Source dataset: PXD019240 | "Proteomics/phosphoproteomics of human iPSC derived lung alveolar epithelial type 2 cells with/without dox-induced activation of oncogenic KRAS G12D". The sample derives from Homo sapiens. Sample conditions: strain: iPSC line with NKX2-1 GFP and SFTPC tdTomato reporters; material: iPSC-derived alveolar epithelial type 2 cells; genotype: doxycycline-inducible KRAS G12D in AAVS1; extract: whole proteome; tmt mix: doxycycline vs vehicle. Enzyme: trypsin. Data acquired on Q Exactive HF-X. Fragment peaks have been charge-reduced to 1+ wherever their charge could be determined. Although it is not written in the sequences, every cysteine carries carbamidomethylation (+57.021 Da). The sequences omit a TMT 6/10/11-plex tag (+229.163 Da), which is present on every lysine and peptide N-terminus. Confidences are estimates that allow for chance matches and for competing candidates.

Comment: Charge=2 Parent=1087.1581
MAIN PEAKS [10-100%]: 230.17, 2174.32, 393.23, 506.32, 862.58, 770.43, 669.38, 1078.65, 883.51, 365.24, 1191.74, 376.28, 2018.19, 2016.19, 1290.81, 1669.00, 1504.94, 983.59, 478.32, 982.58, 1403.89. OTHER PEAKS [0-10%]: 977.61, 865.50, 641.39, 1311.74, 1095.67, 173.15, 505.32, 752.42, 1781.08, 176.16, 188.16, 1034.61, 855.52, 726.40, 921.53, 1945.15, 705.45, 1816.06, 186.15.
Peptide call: YLYTLVITDKEK (99%)
Chemical formula: C94[13C]12H172N17[15N]3O27 | Monoisotopic mass: 2172.3014 Da | Error: +0.1 ppm | Bond coverage: 11 of 11 | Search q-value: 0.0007 | Source protein: Large ribosomal subunit protein eL38 (RPL38, P63173) | Position in protein: 41-52 | Protein's organism: Homo sapiens | Residues whose order the peaks leave open: none
Fragment assignments:
* 230.17 = intact tag
* 365.24 = a1+
* 376.28 = y1+
* 393.23 = b1+
* 478.32 = a2+
* 505.32 = y2+
* 506.32 = b2+
* 641.39 = a3+
* 669.38 = b3+
* 752.42 = b4-H2O+
* 770.43 = b4+
* 855.52 = a5+
* 862.58 = y3+
* 865.50 = b5-H2O+
* 883.51 = b5+
* 977.61 = y4+
* 982.58 = b6+
* 983.59 = b6+ M+1
* 1078.65 = y5+
* 1095.67 = b7+
* 1191.74 = y6+
* 1290.81 = y7+
* 1311.74 = b9+
* 1403.89 = y8+
* 1504.94 = y9+
* 1669.00 = b10+
* 1781.08 = y11+